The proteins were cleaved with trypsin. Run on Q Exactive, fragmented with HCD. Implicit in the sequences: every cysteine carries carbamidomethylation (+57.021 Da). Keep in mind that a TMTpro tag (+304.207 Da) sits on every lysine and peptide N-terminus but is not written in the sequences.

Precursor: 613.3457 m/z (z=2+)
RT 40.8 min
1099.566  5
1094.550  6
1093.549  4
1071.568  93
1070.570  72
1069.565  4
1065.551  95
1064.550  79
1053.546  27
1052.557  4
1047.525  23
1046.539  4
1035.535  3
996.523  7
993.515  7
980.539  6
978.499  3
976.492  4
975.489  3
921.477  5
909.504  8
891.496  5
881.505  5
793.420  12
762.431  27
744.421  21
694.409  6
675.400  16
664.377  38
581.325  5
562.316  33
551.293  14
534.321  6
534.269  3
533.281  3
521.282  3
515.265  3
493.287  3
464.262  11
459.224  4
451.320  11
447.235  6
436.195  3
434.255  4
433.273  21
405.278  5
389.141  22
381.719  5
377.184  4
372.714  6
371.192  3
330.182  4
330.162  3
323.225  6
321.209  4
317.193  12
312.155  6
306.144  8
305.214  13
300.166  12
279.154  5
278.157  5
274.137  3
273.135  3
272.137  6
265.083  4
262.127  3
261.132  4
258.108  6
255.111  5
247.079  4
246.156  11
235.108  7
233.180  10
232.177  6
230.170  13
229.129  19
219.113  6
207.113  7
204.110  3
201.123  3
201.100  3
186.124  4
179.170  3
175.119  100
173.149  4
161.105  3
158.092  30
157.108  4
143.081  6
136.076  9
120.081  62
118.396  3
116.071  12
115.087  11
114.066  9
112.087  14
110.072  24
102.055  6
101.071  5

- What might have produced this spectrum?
  QELSFAAR
Estimated confidence: confident, 99%
Alternatives: none

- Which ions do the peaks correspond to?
  y_1: 175.119
y_2: 246.156
y_3: 317.193
y_4: 464.262
y_5: 551.293
y_6: 664.377
y_7: 793.420
b_1: 433.273
b_2: 562.316
b_3: 675.400
b_4: 762.431
b_5: 909.504
b_6: 980.539
y_1-H2O: 157.108
y_1-NH3: 158.092
y_2-NH3: 229.129
y_3-NH3: 300.166
y_4-NH3: 447.235
y_5-H2O: 533.281
y_5-NH3: 534.269
b_4-H2O: 744.421
b_5-H2O: 891.496
a_1: 405.278
a_2: 534.321
a_5: 881.505
internal SFA: 306.144
internal SFAA: 377.184
imm(Q): 101.071
imm(E): 102.055
imm(R-NH3): 112.087
imm(F): 120.081
intact tag: 305.214

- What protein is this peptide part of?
  Fatty acid synthase (FASN, P49327), residues 2414 to 2421.

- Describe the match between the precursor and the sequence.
  By calculation the m/z is 613.3466, which means an error of -1.5 ppm.

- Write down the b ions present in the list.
  b1, b2, b3, b4, b5 and b6.